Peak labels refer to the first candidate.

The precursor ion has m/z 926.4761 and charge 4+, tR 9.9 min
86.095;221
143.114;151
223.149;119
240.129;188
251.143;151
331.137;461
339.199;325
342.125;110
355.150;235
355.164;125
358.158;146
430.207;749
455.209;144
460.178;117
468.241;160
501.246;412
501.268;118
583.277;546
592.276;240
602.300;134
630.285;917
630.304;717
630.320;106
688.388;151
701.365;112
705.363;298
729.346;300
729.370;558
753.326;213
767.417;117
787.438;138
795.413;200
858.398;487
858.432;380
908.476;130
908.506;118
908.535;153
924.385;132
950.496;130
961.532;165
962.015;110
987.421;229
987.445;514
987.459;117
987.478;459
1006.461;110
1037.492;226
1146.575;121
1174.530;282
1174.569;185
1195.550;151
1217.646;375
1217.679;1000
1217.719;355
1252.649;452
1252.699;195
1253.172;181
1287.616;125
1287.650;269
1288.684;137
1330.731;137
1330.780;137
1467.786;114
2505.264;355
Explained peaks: y5 (688.388) | y6 +V (787.438) | y7 +Y (950.496) | y10 +PGI (1217.679) | y11 +L (1330.731) | y12 +H (1467.786) | y16^2+ (961.532) | y22^2+ (1252.649) | b2 +[Carbamidomethyl]-IC[Carbamidomethyl] (331.137) | b3 +V (430.207) | b4 +A (501.246) | b5 +E (630.285) | b6 +V (729.370) | b7 +E (858.398) | b8 +E (987.445) | y21-NH3^2+ (1195.550) | a1 (143.114) | a5 (602.300) | a6 (701.365) | internal PDE (342.125) | internal PAGE (355.164) | internal EVE (358.158) | internal ELDP (455.209) | internal C[Carbamidomethyl]VAE (460.178) | internal PAGEL (468.241) | internal PAGELD (583.277) | internal PDEIH (592.276) | imm L/I (86.095) | y22^2+ 13C (1253.172)
Peptide matches:
#1 [Carbamidomethyl]-IC[Carbamidomethyl]VAEVEEIVPAGELDPDEIHLPGIYVQHIYK, 40%
#2 none of these, 60%
Precursor neutral mass: 3701.875 Da

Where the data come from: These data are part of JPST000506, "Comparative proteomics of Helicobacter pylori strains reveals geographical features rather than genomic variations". Experimental condition: organism: Helicobacter pylori. Enzyme: trypsin.